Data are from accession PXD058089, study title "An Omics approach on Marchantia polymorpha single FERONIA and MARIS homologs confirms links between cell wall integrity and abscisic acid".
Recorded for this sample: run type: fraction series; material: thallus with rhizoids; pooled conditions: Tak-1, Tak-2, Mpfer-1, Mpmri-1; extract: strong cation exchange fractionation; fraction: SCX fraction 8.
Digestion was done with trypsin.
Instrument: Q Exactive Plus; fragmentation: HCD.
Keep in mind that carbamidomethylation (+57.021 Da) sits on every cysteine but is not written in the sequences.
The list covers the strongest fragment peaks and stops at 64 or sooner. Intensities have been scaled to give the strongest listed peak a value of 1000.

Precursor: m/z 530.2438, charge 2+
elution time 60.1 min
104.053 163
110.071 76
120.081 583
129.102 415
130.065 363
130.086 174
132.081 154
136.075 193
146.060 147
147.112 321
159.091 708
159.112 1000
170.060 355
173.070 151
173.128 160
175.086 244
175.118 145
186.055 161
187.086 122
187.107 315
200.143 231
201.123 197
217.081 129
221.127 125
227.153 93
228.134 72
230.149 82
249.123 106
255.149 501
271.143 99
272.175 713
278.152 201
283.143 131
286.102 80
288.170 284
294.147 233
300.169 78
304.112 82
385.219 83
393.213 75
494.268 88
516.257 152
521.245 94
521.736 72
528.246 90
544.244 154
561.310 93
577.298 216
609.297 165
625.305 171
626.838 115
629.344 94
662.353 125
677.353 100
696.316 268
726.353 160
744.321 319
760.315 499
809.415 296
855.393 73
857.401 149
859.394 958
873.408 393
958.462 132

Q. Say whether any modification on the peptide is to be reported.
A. Modified: yes (oxidation on M7).

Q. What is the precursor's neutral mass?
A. Result 1058.473 Da; calc: (m/z − 1.00728) × 2.

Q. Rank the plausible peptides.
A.
1. WLSESYM[Oxidation]K - 0.99

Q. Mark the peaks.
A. [(147.112, "y1 +K"), (294.147, "y2 +M[Oxidation]"), (544.244, "y4 +SY"), (760.315, "y6 +SE"), (300.169, "b2 +WL"), (129.102, "y1-H2O"), (130.086, "y1-NH3"), (230.149, "y2-CH4SO"), (393.213, "y3-CH4SO"), (696.316, "y6-CH4SO"), (855.393, "y7-H2O"), (272.175, "a2"), (286.102, "internal SES-H2O"), (304.112, "internal SES"), (104.053, "Imm-M"), (136.075, "Imm-Y"), (159.091, "Imm-W")]

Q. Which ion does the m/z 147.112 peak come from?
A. The peak at m/z 147.112 is assigned to y1, which represents the last residue (K), charge 1+.